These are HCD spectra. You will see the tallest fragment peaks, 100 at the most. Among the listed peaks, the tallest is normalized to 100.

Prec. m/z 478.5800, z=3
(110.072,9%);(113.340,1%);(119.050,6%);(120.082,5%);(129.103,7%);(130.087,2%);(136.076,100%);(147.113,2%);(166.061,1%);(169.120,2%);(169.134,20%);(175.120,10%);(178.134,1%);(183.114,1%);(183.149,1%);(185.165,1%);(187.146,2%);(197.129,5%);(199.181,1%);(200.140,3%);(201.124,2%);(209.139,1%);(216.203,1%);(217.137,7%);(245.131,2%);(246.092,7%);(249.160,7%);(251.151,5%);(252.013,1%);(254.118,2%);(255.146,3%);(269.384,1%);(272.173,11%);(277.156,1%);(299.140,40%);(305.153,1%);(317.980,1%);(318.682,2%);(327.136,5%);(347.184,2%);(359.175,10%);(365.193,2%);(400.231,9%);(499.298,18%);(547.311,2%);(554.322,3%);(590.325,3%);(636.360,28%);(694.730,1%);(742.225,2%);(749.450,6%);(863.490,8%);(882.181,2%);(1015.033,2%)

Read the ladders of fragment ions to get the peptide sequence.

At charge 3+, a precursor m/z of 478.5800 gives a neutral mass of 1432.718 Da.

y ions: C-terminus first, starting mass water plus a proton (19.018):
y1 175.120: +156.102 = R
y2 272.173: +97.053 = P
y3 400.231: +128.058 = Q
y4 499.298: +99.067 = V
y5 636.360: +137.062 = H
y6 749.450: +113.090 = L/I
y7 863.490: +114.040 = N
From: last y ion; to: whole peptide (MH+); difference: 570.24 = residues left unassigned

Putting the steps together: (570.24 Da)NLHVQPR. This is not a full sequence. I and L are not distinguished.

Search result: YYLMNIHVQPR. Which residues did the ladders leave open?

570.24 = YYLM (calculated 570.251)
Whole peptide: calculated 1432.729 Da, measured 1432.718.

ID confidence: 90%
Ion assignments: 175.120 y1, 272.173 y2, 400.231 y3, 499.298 y4, 636.360 y5, 318.682 y5^2+, 749.450 y6, 863.490 y7, 327.136 b2, 255.146 y2-17, 299.140 a2, 217.137 internal LM-28, 245.131 internal LM, 246.092 internal MN, 249.160 internal YL-28, 251.151 internal IH, 277.156 internal YL, 359.175 internal LMN, 365.193 internal NIH, 110.072 imm(H), 136.076 imm(Y)